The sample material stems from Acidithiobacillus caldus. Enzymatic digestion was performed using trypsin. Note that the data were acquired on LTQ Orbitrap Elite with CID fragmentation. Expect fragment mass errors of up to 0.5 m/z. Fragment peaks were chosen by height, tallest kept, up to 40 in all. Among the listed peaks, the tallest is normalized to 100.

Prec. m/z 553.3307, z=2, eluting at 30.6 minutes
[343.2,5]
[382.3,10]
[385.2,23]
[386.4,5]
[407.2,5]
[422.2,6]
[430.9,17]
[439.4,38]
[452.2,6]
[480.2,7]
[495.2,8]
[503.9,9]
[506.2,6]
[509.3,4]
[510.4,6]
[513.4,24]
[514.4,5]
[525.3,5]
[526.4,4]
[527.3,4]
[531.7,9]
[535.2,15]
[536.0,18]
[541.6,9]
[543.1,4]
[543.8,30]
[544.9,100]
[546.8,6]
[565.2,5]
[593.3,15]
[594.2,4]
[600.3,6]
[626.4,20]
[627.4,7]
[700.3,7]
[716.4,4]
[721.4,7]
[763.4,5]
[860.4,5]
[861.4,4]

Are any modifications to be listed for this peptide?
None.

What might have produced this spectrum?
VENHLKPLR (99%)

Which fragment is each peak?
343.2: b_3, 382.3: y_6^2, 385.2: y_3, 386.4: y_3 M+1, 439.4: y_7^2, 452.2: a_4, 480.2: b_4, 503.9: y_8^2, 513.4: y_4, 514.4: y_4 M+1, 565.2: a_5, 593.3: b_5, 594.2: b_5 M+1, 626.4: y_5, 627.4: y_5 M+1, 721.4: b_6, 763.4: y_6, 860.4: y_7-NH3

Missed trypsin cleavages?
No.

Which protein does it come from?
SoxAX cytochrome complex subunit A (BAE27_09495, A0A1E7YLZ3), residues 141 to 149; the same sequence is also encoded elsewhere (other genes: 1).

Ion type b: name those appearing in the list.
b3, b4, b5 and b6.